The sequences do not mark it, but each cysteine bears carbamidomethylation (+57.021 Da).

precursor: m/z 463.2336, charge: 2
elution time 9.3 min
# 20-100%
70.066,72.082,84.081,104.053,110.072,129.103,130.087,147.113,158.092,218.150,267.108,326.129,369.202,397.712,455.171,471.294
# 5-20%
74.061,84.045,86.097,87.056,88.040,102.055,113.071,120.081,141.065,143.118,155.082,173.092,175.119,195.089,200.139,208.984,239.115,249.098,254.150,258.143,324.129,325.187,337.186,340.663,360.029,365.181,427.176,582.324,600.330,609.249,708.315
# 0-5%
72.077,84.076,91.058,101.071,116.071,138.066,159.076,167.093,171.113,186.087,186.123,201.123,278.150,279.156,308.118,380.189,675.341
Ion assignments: y1-H2O at 129.103, V immonium at 72.082, y1 at 147.113, H immonium at 110.072, K-NH3 immonium at 84.081, y1-NH3 at 130.087, y5 at 471.294, y2 at 218.150, b3 at 326.129, M immonium at 104.053, P immonium at 70.066, b4 at 455.171, y7 2+ at 369.202, HE internal at 267.108, y8 2+ at 397.712, GH internal at 195.089, GHE internal at 324.129, PGV internal at 254.150, HE-H2O internal at 249.098, PG internal at 155.082, HE-CO internal at 239.115, y6-H2O at 582.324, VA-CO internal at 143.118, PGVA internal at 325.187, E-H2O immonium at 84.045, E immonium at 102.055, a4 at 427.176, y2-H2O at 200.139, b7 at 708.315, b6 at 609.249, y6 at 600.330, b3-H2O at 308.118, GH-CO internal at 167.093, y2-NH3 at 201.123, VA internal at 171.113
Candidate: MGHEPGVAK 0.99
Modified residues: none | Formula: C39H64N12O12S | Error: +4.2 ppm | Matched intensity: 80% | Cleavages seen: 7 of 8 | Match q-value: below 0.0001 | Protein's organism: Felis catus | Neutral mass: 924.453 Da | Residues the ladder does not order: P5-G6

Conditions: Species sampled: Felis catus. Sample details: material: brain tissue; health: healthy. The sample was digested using trypsin. Spectra from Q Exactive HF, fragmentation method HCD.